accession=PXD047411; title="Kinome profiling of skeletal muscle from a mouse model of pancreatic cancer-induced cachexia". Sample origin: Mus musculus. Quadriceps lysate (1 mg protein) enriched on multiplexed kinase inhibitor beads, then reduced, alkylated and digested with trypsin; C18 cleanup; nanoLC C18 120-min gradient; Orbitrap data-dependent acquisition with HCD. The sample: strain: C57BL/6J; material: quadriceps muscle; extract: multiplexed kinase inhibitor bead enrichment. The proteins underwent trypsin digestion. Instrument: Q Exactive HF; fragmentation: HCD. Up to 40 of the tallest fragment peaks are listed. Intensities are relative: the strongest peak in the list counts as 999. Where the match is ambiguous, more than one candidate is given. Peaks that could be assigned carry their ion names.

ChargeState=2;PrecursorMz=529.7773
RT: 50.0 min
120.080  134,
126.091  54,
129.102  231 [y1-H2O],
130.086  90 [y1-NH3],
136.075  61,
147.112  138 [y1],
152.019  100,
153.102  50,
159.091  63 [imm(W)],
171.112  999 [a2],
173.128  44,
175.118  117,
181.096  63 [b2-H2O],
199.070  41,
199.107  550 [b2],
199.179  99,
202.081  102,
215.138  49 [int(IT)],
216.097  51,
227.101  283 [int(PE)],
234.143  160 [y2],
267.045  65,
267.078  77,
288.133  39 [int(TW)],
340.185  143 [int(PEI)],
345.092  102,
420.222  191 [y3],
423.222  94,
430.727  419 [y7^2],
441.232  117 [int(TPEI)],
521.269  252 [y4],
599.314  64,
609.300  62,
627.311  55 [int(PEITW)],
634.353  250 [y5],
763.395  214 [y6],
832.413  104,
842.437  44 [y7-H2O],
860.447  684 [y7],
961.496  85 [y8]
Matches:
1. PTPEITWSK (prob. 0.99)
Mods: none; Formula: C49H75N11O15; Intensity explained: 78%; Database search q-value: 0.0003; From protein: Titin (Ttn, A2ASS6); Residues: 25841-25849; Organism: Mus musculus; Precursor neutral mass: 1057.540 Da; Order taken from the database: none